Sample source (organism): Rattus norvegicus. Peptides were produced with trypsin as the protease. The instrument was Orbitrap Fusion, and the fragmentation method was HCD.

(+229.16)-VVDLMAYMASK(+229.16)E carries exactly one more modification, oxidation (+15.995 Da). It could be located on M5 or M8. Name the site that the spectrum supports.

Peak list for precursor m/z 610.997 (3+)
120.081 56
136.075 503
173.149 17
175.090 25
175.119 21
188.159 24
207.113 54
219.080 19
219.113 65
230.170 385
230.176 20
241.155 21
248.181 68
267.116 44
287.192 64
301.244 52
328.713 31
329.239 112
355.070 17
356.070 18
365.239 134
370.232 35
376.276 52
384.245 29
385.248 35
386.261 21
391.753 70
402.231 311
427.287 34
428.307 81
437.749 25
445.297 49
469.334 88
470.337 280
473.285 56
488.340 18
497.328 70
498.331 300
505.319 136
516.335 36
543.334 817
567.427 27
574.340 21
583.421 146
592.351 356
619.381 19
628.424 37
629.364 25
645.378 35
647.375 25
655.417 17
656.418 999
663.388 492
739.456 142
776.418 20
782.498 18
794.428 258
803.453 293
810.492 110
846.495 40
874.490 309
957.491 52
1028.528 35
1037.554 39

Take y5 at 794.428, b5 at 803.453 and b6 at 874.490: this evidence fits M5 and not M8. Modification site M5, peptide (+229.16)-VVDLM(+15.99)AYMASK(+229.16)E.

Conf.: 99%
Ion assignments: 505.319: y2, 592.351: y3, 663.388: y4, 794.428: y5, 957.491: y6, 1028.528: y7, 329.239: b1, 428.307: b2, 543.334: b3, 656.418: b4, 803.453: b5, 874.490: b6, 1037.554: b7, 574.340: y3-18, 645.378: y4-18, 776.418: y5-18, 739.456: b5-64, 810.492: b6-64, 301.244: a1, 628.424: a4, 846.495: a6, 219.080: int. M(+15.99)A, 427.287: int. SK(+229.16)-18, 445.297: int. SK(+229.16), 516.335: int. ASK(+229.16), 647.375: int. MASK(+229.16), 136.075: immonium Y, 230.170: intact tag